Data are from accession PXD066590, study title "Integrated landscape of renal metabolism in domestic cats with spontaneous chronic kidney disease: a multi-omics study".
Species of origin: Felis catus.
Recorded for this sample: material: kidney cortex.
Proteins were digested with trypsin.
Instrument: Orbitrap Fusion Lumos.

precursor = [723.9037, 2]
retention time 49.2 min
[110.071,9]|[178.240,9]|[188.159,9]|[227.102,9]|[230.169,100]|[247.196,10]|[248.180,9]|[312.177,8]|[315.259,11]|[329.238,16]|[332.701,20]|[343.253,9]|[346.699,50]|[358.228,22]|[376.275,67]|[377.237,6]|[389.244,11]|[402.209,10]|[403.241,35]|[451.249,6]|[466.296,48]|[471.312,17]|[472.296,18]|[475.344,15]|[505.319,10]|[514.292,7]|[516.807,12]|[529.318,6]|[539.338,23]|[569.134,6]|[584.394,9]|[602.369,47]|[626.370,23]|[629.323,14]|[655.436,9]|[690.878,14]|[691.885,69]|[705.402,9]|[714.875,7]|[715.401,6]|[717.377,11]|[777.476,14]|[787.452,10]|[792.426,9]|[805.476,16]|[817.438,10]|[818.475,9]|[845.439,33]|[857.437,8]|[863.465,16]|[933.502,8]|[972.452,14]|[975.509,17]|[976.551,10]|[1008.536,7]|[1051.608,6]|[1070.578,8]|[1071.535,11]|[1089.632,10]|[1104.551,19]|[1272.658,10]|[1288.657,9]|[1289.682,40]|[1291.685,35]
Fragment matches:
376.275 y1 +K(+229.16)
475.344 y2 +V
705.402 y4 +DD
818.475 y5 +I
933.502 y6 +D
1070.578 y7 +H
377.237 b1 +(+229.16)-F
514.292 b2 +H
629.323 b3 +D
857.437 b5 +ID
972.452 b6 +D
1071.535 b7 +V
715.401 prec-NH3 2+
110.071 imm(H)
230.169 intact tag
Leading candidate: (+229.16)-FHDIDDVK(+229.16) (99%)
Theoretical neutral mass: 1445.7920 Da
Precursor mass error: +0.6 ppm
Matched intensity: 26%
Backbone bonds with an ion: 7 of 7
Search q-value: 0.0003